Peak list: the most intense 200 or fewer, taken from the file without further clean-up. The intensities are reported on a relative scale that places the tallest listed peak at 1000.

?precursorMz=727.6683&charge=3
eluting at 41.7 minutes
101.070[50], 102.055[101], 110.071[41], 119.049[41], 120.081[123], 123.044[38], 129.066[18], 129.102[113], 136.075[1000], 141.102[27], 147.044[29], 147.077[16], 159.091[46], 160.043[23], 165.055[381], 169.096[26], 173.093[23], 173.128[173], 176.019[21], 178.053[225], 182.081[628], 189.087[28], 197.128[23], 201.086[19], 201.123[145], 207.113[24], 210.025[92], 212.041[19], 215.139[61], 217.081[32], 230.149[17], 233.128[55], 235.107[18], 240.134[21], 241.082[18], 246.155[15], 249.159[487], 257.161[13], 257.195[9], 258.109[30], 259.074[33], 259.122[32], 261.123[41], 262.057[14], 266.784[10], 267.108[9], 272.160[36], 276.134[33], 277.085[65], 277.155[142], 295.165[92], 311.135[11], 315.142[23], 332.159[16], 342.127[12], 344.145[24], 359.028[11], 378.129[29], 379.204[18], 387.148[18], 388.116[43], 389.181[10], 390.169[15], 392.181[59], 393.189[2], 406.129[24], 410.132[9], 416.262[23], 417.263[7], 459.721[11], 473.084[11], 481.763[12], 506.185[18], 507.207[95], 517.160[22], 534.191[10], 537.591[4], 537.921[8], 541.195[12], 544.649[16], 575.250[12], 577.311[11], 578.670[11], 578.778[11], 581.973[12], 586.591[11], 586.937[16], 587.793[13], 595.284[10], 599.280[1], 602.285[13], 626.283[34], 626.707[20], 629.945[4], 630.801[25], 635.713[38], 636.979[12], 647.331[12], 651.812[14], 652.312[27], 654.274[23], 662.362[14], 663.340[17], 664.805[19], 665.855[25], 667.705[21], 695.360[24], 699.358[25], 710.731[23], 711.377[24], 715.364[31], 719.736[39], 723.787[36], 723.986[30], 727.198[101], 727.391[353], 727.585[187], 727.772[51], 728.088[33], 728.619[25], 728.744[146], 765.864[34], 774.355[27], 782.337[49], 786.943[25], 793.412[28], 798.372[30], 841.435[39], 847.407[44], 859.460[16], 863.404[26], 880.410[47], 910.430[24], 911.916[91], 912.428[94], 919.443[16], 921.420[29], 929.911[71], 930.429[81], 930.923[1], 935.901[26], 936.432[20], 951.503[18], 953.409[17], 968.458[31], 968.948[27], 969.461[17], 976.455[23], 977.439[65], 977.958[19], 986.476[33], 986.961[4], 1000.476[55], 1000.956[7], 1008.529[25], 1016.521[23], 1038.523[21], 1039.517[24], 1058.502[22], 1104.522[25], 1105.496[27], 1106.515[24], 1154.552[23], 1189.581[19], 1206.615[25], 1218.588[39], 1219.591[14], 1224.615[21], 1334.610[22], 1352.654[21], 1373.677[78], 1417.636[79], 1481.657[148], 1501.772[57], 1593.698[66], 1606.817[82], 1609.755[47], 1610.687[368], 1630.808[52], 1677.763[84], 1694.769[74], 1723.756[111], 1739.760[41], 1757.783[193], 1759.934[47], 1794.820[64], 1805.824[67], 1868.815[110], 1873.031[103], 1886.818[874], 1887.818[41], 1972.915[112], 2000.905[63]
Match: YLDDFQKKWQEEM(+15.99)ELY [secure]
PTMs: oxidation on M13 | Calculated mass: 2179.9772 Da | Observed mass: 2179.983 Da | Order not shown by the fragments: Y1-L2, W9-Q10, E11-M13
Peak assignments:
182.081	y1
295.165	y2
277.155	b2
392.181	b3
507.207	b4
654.274	b5
782.337	b6
910.430	b7
1038.523	b8
1352.654	b10
1757.783	b13
1886.818	b14
2000.905	y15-NH3
1000.956	y15-NH3^2+
1739.760	b13-H2O
1868.815	b14-H2O
249.159	a2
626.283	a5
257.161	int(QK)
257.195	int(KK)
258.109	int(QE)
259.074	int(EM(+15.99)-H2O)
276.134	int(FQ)
277.085	int(EM(+15.99))
315.142	int(WQ)
344.145	int(LDD)
378.129	int(DDF)
387.148	int(QEE)
388.116	int(EEM(+15.99)-H2O)
390.169	int(M(+15.99)EL)
406.129	int(EEM(+15.99))
506.185	int(DDFQ)
101.070	imm(Q)
102.055	imm(E)
120.081	imm(F)
136.075	imm(Y)
159.091	imm(W)
1887.818	b14 13C

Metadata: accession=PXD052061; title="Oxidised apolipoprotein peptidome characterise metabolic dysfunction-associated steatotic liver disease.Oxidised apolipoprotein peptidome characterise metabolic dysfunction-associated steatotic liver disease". Biological source: Homo sapiens. Experimental condition: material: serum. Measurement was carried out with no protease digestion. The data come from Q Exactive.